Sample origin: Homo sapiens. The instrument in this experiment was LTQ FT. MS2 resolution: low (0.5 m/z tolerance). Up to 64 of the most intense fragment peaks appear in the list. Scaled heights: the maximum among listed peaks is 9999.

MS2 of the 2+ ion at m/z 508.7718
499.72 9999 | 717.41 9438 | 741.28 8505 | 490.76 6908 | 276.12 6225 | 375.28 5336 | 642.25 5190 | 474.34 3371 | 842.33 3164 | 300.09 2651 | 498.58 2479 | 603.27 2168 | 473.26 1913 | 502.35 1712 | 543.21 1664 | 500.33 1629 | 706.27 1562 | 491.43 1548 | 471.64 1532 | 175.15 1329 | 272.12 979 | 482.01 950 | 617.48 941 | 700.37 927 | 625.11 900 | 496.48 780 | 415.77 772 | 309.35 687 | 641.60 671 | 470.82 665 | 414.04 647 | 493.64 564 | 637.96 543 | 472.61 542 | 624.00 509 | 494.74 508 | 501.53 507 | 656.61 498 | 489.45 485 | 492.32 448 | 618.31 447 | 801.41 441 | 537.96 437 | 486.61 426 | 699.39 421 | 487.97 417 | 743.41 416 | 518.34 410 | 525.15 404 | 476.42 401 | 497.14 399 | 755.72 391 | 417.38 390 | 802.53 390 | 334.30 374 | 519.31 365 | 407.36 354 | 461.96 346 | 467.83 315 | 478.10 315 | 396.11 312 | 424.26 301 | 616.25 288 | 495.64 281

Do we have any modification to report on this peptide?
Yes. Modification(s): oxidation on P7.

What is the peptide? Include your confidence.
EGIVKDP[Oxidation]SR (secure)

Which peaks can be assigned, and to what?
175.15 → y1
272.12 → a3
300.09 → b3
375.28 → y3
473.26 → y4-NH3
499.72 → prec-H2O++
642.25 → b6
699.39 → y6-H2O
700.37 → y6-NH3
717.41 → y6
842.33 → b8

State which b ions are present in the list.
b3, b6 and b8.